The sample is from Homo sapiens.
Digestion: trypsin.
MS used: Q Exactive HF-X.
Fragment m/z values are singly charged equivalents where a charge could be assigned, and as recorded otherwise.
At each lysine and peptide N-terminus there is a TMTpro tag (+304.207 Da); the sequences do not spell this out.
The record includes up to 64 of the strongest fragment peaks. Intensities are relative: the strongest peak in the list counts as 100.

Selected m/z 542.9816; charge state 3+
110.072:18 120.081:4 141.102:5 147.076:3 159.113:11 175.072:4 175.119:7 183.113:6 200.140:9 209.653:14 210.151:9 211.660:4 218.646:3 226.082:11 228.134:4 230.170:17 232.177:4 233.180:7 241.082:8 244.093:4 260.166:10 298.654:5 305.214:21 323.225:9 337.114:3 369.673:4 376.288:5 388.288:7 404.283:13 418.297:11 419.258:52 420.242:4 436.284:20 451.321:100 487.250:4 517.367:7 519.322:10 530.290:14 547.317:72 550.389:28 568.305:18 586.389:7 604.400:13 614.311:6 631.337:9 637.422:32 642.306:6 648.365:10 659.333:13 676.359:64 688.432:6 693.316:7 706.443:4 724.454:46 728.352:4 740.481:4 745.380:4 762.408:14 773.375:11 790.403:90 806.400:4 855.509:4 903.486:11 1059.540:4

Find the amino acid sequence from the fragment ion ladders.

From precursor m/z 542.9816 and charge 3+, the neutral mass comes to 1625.923 Da.

We read the y series from the C-terminus, starting from water plus a proton (19.018):
y1 451.321: +432.303 = K(+304.21)
y2 550.389: +99.068 = V
y3 637.422: +87.033 = S
y4 724.454: +87.032 = S
Last y ion to whole peptide (MH+): 902.48 = a gap, not read here

Series: b; read from: N-terminus; start: a proton (1.007):
b1 419.258: +418.251 = N with the terminal +304.21
b2 547.317: +128.059 = Q
b3 676.359: +129.042 = E
b4 790.403: +114.044 = N
b5 903.486: +113.083 = L/I

The peptide assignment is NQENISSVK, for which the calculated mass is 1625.923 Da. The masses do not tell L from I, so that choice is not read from the ladders.

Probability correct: 99%
Fragment assignments:
147.076 int. SS-CO
175.072 int. SS
200.140 int. NI-CO
226.082 int. EN-H2O
228.134 int. NI
244.093 int. EN
305.214 cleaved tag
419.258 b(1)
451.321 y(1)
519.322 a(2)
530.290 b(2)-NH3
547.317 b(2)
550.389 y(2)
637.422 y(3)
648.365 a(3)
659.333 b(3)-NH3
676.359 b(3)
706.443 y(4)-H2O
724.454 y(4)
762.408 a(4)
773.375 b(4)-NH3
790.403 b(4)
903.486 b(5)
1059.540 b(7)-H2O